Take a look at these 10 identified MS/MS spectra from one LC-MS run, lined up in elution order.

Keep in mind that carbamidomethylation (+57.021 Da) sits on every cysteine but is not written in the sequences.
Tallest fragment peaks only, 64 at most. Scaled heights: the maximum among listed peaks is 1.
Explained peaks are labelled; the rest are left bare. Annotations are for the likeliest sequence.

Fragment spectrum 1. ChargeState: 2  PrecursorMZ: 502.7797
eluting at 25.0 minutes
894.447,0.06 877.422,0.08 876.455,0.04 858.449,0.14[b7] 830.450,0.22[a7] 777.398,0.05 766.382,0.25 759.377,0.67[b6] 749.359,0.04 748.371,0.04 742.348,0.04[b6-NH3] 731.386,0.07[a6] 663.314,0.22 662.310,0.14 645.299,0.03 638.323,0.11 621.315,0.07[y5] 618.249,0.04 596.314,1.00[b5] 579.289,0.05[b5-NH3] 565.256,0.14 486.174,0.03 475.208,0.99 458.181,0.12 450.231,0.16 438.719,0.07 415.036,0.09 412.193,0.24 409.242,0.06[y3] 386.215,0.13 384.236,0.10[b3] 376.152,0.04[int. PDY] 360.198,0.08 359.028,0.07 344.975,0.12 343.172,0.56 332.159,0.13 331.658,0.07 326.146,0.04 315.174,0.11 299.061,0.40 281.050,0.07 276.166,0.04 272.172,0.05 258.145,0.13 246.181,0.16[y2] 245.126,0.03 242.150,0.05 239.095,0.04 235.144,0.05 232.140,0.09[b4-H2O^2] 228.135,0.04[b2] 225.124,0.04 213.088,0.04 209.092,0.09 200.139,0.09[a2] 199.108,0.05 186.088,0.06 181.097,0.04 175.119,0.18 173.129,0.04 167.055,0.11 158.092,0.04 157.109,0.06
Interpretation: NLRPDYVK - 0.90
Calculated mass: 1003.5451 Da
Bond coverage: 5 of 7
Order not shown by the fragments: N1-L2, P4-D5

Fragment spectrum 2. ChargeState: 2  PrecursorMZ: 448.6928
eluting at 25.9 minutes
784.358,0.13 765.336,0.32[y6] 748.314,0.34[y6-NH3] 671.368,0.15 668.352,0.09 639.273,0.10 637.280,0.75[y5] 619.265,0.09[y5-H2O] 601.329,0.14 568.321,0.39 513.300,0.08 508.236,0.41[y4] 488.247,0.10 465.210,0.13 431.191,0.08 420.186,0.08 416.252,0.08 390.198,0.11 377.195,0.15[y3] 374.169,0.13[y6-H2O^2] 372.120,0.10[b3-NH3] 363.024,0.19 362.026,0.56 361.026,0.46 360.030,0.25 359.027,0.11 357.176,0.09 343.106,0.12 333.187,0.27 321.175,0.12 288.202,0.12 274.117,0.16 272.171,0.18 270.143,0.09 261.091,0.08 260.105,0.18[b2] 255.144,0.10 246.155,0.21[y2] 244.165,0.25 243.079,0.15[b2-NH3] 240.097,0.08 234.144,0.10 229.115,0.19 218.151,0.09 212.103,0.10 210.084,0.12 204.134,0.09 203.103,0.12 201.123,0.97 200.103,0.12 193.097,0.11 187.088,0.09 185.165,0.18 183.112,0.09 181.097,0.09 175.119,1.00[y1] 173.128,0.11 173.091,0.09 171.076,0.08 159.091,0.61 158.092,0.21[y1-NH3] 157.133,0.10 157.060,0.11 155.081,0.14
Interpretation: MQEMMAR - 0.99
Calculated mass: 895.3714 Da
Bond coverage: 6 of 6
Order not shown by the fragments: none

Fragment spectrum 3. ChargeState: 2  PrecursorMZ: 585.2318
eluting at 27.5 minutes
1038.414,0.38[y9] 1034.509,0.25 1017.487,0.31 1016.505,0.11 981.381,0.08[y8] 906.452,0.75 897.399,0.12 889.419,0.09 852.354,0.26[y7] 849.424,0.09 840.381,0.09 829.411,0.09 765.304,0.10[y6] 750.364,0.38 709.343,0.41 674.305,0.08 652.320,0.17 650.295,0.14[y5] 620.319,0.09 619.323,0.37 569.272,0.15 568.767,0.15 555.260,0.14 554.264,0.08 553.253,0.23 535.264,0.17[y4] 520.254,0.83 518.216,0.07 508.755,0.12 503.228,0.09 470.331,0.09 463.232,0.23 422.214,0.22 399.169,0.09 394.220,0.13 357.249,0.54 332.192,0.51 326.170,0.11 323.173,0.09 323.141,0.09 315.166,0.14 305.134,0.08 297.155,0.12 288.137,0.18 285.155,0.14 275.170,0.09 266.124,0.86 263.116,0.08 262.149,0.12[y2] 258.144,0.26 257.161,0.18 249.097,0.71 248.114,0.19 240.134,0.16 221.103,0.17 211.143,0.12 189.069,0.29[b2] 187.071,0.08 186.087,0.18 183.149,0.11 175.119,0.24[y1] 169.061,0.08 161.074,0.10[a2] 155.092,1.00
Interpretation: MGESDDCISR - 0.90
Calculated mass: 1168.4489 Da
Bond coverage: 8 of 9
Order not shown by the fragments: C7-I8

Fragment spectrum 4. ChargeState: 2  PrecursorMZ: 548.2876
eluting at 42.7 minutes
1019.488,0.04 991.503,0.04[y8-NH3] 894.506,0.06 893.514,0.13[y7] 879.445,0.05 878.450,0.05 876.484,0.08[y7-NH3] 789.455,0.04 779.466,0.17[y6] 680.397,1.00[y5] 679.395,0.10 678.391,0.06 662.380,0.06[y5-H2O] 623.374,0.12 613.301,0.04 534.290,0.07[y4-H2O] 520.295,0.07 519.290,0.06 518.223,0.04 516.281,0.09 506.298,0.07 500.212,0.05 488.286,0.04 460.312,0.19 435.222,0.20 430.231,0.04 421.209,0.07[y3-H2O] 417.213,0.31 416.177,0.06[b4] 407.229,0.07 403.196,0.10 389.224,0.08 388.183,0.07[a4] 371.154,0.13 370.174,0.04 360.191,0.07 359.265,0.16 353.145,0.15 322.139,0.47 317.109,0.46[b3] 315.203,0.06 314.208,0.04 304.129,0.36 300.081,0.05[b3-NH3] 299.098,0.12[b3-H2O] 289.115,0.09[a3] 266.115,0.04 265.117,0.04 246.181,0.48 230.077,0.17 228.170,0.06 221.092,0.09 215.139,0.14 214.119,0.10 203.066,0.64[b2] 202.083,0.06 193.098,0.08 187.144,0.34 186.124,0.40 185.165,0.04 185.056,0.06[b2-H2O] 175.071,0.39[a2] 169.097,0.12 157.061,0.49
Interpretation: SDNVKLYEK - 0.85
Calculated mass: 1094.5608 Da
Bond coverage: 3 of 8
Order not shown by the fragments: S1-D2, K5-K9

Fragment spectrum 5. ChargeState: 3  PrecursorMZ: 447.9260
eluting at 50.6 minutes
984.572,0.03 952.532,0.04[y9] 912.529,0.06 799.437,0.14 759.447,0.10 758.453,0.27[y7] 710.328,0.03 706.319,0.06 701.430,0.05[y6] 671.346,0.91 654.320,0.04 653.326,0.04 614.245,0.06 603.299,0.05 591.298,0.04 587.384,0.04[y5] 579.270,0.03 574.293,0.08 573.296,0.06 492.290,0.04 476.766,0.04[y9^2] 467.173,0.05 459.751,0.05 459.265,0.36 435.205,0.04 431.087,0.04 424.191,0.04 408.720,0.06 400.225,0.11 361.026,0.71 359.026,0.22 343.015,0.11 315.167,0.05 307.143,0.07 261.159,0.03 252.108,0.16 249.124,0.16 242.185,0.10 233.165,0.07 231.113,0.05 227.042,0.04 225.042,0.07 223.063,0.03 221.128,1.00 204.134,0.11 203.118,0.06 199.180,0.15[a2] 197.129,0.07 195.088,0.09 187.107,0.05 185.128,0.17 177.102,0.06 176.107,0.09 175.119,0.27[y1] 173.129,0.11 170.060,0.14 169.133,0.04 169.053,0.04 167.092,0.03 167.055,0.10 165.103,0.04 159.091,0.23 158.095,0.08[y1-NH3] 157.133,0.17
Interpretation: LLYGHGNSVIIR - 0.90
Calculated mass: 1340.7565 Da
Bond coverage: 5 of 11
Order not shown by the fragments: L1-Y3, G4-H5, S8-I11

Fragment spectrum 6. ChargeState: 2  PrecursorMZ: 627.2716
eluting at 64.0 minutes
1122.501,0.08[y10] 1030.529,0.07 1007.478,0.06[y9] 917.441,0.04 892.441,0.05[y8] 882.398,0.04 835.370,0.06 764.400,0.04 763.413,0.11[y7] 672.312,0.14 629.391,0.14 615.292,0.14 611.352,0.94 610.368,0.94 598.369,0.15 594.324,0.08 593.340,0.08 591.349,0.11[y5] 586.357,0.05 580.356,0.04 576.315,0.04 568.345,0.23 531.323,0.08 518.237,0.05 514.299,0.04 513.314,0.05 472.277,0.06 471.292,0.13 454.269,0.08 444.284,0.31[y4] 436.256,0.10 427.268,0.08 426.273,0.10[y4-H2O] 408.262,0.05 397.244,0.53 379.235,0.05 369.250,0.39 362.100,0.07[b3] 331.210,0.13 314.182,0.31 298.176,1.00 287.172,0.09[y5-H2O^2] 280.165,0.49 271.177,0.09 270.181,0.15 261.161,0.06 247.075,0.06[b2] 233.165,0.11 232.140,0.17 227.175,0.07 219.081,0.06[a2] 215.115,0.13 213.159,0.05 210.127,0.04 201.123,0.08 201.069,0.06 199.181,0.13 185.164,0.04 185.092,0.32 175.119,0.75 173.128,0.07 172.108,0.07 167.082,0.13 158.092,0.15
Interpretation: MDDEGDFPSLK - 0.90
Calculated mass: 1252.5282 Da
Bond coverage: 6 of 10
Order not shown by the fragments: G5-D6, P8-K11

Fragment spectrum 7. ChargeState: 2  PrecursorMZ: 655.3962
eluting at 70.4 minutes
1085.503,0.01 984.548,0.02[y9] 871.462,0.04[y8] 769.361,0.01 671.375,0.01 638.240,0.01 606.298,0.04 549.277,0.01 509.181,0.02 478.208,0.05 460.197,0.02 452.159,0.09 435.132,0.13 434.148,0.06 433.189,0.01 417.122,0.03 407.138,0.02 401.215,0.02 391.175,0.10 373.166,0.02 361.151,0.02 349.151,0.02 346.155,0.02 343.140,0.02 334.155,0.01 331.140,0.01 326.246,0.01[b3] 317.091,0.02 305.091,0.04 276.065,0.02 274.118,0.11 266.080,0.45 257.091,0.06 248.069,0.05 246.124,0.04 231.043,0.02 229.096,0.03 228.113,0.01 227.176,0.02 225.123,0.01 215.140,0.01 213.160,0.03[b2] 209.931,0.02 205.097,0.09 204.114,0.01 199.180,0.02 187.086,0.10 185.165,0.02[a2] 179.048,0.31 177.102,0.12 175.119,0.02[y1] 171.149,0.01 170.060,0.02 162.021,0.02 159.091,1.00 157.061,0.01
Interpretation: LVIIAENTPALR - 0.90
Calculated mass: 1308.7765 Da
Bond coverage: 4 of 11
Order not shown by the fragments: L1-V2, A5-L11

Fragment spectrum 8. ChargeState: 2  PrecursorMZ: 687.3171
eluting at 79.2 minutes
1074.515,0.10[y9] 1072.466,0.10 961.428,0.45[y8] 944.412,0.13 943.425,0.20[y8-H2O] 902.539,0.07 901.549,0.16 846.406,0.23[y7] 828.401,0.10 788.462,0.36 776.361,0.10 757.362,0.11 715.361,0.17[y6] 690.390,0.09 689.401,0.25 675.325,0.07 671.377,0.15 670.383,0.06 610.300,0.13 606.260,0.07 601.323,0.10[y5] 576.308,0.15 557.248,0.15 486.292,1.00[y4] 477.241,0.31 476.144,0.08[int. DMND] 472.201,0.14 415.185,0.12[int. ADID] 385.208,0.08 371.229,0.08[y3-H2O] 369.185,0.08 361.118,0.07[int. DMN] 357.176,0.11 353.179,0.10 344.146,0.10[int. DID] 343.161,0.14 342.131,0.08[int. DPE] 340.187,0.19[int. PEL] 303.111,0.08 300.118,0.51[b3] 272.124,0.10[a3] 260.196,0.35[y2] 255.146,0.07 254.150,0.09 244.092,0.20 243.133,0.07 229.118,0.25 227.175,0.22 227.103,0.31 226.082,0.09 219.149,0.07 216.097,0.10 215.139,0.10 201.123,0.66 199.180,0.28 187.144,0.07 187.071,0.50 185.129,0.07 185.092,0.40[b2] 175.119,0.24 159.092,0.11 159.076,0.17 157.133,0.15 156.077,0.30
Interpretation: (ac)-AADIDMNDPELK - 0.99
Calculated mass: 1372.6180 Da
Bond coverage: 8 of 11
Order not shown by the fragments: A1-A2, P9-E10, L11-K12

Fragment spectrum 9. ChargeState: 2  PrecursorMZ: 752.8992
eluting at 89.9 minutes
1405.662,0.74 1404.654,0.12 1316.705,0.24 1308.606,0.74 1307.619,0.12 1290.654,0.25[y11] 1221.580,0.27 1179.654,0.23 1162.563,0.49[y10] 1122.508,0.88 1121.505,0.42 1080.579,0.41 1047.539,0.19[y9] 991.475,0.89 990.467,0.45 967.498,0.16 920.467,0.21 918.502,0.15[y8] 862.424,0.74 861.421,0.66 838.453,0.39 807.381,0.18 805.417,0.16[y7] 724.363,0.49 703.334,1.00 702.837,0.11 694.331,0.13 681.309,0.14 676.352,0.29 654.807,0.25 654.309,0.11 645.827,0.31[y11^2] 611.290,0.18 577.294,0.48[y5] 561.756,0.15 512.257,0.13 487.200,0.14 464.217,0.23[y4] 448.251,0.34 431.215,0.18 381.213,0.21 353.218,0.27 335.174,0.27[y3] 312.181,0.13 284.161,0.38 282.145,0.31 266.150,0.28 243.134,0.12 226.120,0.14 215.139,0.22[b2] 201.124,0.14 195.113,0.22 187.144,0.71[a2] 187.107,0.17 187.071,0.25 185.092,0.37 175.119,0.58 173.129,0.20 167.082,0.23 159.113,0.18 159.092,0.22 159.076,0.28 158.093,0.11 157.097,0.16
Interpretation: TLKDELEVIEGMK - 0.99
Calculated mass: 1503.7854 Da
Bond coverage: 8 of 12
Order not shown by the fragments: T1-L2, E7-V8, G11-K13

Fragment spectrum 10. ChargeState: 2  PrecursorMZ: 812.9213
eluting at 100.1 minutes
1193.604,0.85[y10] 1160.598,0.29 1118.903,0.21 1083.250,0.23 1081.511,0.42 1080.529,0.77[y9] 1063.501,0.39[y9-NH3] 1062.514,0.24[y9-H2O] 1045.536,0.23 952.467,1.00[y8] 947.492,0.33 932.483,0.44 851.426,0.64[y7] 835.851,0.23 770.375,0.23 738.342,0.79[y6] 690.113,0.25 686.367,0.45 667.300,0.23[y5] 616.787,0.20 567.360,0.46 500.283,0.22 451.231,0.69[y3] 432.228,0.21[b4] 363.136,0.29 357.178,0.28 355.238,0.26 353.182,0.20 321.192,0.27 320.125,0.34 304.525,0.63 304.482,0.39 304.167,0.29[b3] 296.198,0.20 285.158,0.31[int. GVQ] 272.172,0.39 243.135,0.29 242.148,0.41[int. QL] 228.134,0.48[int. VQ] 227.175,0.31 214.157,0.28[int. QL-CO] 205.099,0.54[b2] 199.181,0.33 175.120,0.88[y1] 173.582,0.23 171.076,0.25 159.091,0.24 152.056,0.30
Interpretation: FGVQLQTIATDFER - 0.99
Calculated mass: 1623.8257 Da
Bond coverage: 10 of 13
Order not shown by the fragments: F1-G2, T10-D11, F12-E13

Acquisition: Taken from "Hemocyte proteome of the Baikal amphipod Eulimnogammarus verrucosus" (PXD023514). Hemocyte protein extracted in Tris buffer with PMSF and protease inhibitors (with or without 0.2% SDS), TCA/acetone precipitation, trypsin digestion, ZipTip desalting, 120 min LC gradient on Q Exactive Orbitrap. Proteins were digested with trypsin. Instrument: Q Exactive.